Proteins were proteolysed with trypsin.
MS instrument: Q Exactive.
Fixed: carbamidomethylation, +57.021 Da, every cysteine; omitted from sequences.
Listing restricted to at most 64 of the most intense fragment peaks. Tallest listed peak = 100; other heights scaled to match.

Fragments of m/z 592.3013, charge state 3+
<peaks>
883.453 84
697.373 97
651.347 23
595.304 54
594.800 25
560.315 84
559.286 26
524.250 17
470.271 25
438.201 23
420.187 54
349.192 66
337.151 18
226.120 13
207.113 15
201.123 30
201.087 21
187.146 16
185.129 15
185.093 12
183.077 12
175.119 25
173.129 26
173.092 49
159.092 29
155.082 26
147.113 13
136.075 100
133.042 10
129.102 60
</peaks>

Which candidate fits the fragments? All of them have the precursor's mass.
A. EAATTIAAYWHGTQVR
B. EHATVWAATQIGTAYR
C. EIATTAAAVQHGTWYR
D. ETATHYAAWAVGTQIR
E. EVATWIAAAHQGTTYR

A, peptide EAATTIAAYWHGTQVR.

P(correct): 0.99
Matched peaks:
136.075 immonium Y
159.092 immonium W
173.092 a2
175.119 y1
183.077 b2-18
185.129 internal-IA
201.087 b2
349.192 y6(2+)
559.286 y9(2+)
560.315 y5
594.800 y10(2+)
651.347 y11(2+)
697.373 y6
883.453 y7